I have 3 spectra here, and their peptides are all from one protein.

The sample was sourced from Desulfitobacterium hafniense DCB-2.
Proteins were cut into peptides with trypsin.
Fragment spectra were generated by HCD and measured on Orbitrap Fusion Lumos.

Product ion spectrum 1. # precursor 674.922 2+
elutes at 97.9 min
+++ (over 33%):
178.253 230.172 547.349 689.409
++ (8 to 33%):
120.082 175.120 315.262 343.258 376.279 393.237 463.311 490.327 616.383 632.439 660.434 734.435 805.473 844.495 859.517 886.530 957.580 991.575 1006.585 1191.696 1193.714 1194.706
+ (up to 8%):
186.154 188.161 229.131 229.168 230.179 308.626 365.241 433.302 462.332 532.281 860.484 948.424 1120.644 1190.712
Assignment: (+229.16)-LFGLPESK(+229.16)
ID confidence: almost certain
Alternatives: -
Peak assignments: [(230.172, "cleaved tag"), (689.409, "y4+"), (547.349, "b3+"), (343.258, "b1+"), (315.262, "a1+"), (660.434, "b4+"), (632.439, "a4+"), (1006.585, "y7+"), (490.327, "b2+"), (376.279, "y1+"), (463.311, "y2+"), (859.517, "y6+"), (393.237, "y5-NH3++"), (120.082, "Imm-F"), (886.530, "b6+"), (462.332, "a2+")]

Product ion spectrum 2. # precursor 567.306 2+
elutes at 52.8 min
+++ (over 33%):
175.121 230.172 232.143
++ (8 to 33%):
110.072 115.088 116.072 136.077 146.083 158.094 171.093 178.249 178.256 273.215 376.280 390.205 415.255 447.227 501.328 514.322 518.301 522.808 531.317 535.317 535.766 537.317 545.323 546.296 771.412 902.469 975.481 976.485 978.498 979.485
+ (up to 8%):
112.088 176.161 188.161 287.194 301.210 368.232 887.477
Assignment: (+229.16)-C(+57.02)GVIQDGR
ID confidence: almost certain
Alternatives: -
Peak assignments: [(230.172, "cleaved tag"), (232.143, "y2+"), (175.121, "y1+"), (546.296, "b3+"), (158.094, "y1-NH3+"), (902.469, "b6+"), (447.227, "b2+"), (390.205, "b1+"), (518.301, "a3+"), (112.088, "Imm-R-NH3")]

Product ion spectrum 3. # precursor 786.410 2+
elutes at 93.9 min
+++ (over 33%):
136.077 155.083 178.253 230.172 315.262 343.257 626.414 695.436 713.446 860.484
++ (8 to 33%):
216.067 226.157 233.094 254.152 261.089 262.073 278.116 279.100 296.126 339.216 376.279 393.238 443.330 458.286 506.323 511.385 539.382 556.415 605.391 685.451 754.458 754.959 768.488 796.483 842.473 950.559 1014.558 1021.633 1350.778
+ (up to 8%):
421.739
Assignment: (+229.16)-IPVSSM(+15.99)PGVYNY
ID confidence: almost certain
Alternatives: -
Peak assignments: [(343.257, "b1+"), (230.172, "cleaved tag"), (713.446, "b5+"), (136.077, "Imm-Y"), (860.484, "b6+"), (155.083, "internal PG"), (695.436, "b5-H2O+"), (315.262, "a1+"), (626.414, "b4+"), (950.559, "b8-CH4SO+"), (254.152, "internal PGV"), (796.483, "b6-CH4SO+"), (278.116, "y2-H2O+"), (539.382, "b3+"), (279.100, "y2-NH3+"), (296.126, "y2+"), (685.451, "a5+"), (842.473, "b6-H2O+"), (1014.558, "b8+"), (511.385, "a3+")]

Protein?
Delta-aminolevulinic acid dehydratase (Dhaf_3351, B8G2L9).

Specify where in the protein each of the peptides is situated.
IPVSSMPGVYNY (44-55), LFGLPESK (77-84), CGVIQDGR (129-136).

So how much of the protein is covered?
Coverage: 28 of 326 residues, 9%.